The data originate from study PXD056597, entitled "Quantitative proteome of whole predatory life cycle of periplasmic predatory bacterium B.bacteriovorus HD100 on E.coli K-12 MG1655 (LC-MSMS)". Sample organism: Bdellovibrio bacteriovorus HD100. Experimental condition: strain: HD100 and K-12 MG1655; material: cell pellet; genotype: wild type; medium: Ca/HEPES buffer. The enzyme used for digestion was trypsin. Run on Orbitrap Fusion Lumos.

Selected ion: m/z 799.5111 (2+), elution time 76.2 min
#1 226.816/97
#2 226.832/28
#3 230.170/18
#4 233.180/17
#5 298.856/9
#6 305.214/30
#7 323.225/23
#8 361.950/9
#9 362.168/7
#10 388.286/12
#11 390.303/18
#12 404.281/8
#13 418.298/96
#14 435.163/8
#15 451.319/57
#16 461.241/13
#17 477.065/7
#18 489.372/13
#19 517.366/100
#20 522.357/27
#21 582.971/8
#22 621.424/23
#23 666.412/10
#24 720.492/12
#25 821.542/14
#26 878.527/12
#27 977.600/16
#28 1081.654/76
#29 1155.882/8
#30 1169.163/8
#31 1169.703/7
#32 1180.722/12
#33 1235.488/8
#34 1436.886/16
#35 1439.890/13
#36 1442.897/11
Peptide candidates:
* (tmtpro)-LVPYTVVAK(tmtpro) (99%)
Modified residues: a TMTpro tag on the N-terminus and a TMTpro tag on K9
Molecular formula: C64[13C]14H130N12[15N]4O18
Theoretical neutral mass: 1597.0100 Da
Precursor mass error: -1.5 ppm
Matched intensity: 62%
Cleavages seen: 7 of 8
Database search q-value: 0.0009
Protein: Chaperone protein DnaK (dnaK, Q6MNF8)
Species: Bdellovibrio bacteriovorus
Annotated peaks:
  517.366 b2
  418.298 b1
  1081.654 y7
  451.319 y1
  305.214 cleaved tag
  522.357 y2
  621.424 y3
  390.303 a1
  977.600 b6
  821.542 y5
  489.372 a2
  461.241 internal VPYT
  1180.722 y8
  878.527 b5
  720.492 y4
  362.168 internal PYT